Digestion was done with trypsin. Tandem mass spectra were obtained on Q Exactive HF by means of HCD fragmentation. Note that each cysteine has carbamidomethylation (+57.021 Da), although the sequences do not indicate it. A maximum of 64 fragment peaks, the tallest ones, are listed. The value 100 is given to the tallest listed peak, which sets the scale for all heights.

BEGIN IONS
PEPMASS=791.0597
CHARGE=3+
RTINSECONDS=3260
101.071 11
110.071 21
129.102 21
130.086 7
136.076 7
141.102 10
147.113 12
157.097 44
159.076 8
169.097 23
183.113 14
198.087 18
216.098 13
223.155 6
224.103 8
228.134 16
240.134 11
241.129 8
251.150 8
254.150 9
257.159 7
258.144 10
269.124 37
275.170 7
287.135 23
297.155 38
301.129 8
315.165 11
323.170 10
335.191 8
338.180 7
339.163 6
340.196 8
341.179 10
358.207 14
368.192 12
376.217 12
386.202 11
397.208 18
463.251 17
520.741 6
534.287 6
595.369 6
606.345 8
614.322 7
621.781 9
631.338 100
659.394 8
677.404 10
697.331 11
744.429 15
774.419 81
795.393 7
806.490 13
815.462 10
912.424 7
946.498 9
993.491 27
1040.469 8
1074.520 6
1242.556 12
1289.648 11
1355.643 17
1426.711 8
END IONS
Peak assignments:
101.071 immonium Q
110.071 immonium H
129.102 a2
130.086 y1-NH3
136.076 immonium Y
141.102 internal-AP-CO
147.113 y1
157.097 b2
159.076 internal-AS
169.097 internal-AP
198.087 internal-SQ-H2O
216.098 internal-SQ
228.134 b3
240.134 internal-APA
257.159 y2-H2O
258.144 y2-NH3
275.170 y2
287.135 internal-GASA
297.155 b4-H2O
301.129 internal-YH
315.165 b4
358.207 y3-H2O
368.192 b5-H2O
376.217 y3
386.202 b5
397.208 internal-PAID
463.251 y4
534.287 y5
631.338 y6
697.331 internal-PAIDYH
744.429 y7
795.393 y14++
815.462 y8
946.498 y9
993.491 y18++
1289.648 y12
1426.711 y13
Shortlist:
#1 VGASAPAIDYHSQQMALPASTQK [99%]
Mods: none
Matched intensity: 65%
Cleavages seen: 16 of 22